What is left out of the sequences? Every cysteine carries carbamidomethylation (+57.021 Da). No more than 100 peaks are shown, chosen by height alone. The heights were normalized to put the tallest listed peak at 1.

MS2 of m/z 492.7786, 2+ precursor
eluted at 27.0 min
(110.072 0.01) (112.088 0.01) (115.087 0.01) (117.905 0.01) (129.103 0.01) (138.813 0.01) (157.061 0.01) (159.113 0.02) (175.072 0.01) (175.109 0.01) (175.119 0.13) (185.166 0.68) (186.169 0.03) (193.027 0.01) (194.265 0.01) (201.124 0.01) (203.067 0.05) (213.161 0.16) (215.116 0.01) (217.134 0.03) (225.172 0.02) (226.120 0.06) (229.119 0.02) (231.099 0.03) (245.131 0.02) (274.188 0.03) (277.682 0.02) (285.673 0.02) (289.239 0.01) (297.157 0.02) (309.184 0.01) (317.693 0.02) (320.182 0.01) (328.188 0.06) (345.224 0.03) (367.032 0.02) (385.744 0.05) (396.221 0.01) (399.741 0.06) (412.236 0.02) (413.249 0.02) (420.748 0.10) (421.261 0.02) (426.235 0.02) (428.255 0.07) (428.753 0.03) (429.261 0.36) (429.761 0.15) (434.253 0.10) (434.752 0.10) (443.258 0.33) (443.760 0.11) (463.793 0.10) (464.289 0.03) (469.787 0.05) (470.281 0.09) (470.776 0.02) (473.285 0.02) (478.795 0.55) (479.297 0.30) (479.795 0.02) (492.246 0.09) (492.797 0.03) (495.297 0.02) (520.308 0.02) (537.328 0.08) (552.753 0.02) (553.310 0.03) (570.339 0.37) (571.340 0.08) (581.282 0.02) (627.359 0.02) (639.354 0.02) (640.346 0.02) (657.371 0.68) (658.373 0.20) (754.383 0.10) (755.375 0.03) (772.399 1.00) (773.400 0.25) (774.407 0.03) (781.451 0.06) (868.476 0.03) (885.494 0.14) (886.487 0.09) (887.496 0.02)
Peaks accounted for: 772.399 (y7), 185.166 (a2), 657.371 (y6), 570.339 (y5), 773.400 (y7 iso1), 658.373 (y6 iso1), 213.161 (b2), 175.119 (y1), 754.383 (y7-H2O), 571.340 (y5 iso1), 226.120 (PQ internal), 328.188 (b3), 203.067 (DS internal), 186.169 (a2 iso1), 774.407 (y7 iso2), 755.375 (y7-NH3), 345.224 (y3), 274.188 (y2), 553.310 (y5-NH3), 285.673 (y5^2), 297.157 (PQA internal), 229.119 (LD internal), 473.285 (y4), 639.354 (y6-H2O), 640.346 (y6-NH3), 320.182 (y6-H2O^2), 201.124 (LD-CO internal), 175.072 (DS-CO internal), 112.088 (immonium R-NH3)
Ranking:
- VLDSPQAVR: 0.99
Mods: none
Molecular formula: C42H73N13O14
Monoisotopic mass: 983.5400 Da
Matched intensity: 53%
Backbone bonds with an ion: 7 of 8
Protein: Tyrosine 3-monooxygenase (TH, P07101)
Position in protein: 499-507
Organism: Homo sapiens
Measured neutral mass: 983.543 Da
Stretches of unproven order: V1-L2

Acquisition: Species sampled: Homo sapiens. Frag. method: HCD.